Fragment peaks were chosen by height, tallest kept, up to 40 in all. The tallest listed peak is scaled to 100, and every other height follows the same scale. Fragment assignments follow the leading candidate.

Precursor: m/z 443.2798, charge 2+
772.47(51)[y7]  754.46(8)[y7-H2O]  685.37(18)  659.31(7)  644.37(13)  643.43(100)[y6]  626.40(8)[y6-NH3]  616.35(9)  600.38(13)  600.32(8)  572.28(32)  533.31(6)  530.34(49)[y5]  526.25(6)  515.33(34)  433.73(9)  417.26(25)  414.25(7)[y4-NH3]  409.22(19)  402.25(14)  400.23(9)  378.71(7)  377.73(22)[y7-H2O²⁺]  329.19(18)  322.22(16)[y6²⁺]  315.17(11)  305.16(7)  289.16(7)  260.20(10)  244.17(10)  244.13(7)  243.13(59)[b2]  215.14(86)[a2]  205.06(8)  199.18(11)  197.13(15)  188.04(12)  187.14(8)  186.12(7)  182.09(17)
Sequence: LEIVGARK
Confidence: strong, 90%
PTMs: none; Molecular formula: C39H72N12O11; Share of listed intensity explained: 52%; Cleavages seen: 3 of 7; Taxon: Chlorobaculum tepidum; Precursor neutral mass: 884.545 Da

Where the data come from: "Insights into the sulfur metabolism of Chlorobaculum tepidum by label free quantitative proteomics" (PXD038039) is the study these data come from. Derived from Chlorobaculum tepidum TLS. Sample conditions: material: whole cell lysate; time: 40 hours post incubation. Protein digestion was performed with trypsin. The fragmentation method was HCD.